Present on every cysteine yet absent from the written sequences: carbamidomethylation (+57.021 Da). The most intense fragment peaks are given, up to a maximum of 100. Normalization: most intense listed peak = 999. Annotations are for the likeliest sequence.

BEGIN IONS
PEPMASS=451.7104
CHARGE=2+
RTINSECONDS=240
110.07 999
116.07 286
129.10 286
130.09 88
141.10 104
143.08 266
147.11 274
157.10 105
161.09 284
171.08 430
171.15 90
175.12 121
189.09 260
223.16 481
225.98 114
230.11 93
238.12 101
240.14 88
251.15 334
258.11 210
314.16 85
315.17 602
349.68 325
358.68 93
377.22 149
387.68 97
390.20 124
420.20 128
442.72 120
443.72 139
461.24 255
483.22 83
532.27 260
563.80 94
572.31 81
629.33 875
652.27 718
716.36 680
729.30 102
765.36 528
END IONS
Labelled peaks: [(110.07, "immonium H"), (175.12, "y1"), (223.16, "a2"), (251.15, "b2"), (377.22, "y3"), (652.27, "y5"), (765.36, "y6")]
Sequence: HLCDTTR
Posterior probability: 90%
Modifications: only the fixed ones
Formula: C35H59N13O13S
Bonds covered: 4 of 6
Stretches of unproven order: C3-D4

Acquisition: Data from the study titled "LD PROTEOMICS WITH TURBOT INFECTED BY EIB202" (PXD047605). Sampled organism(s): Scophthalmus maximus. Sample conditions: material: liver lipid droplets; time: 48 hours post-injection; treatment: PBS injection (control). The enzyme used for digestion was trypsin. Which instrument and fragmentation? Q Exactive HF and HCD.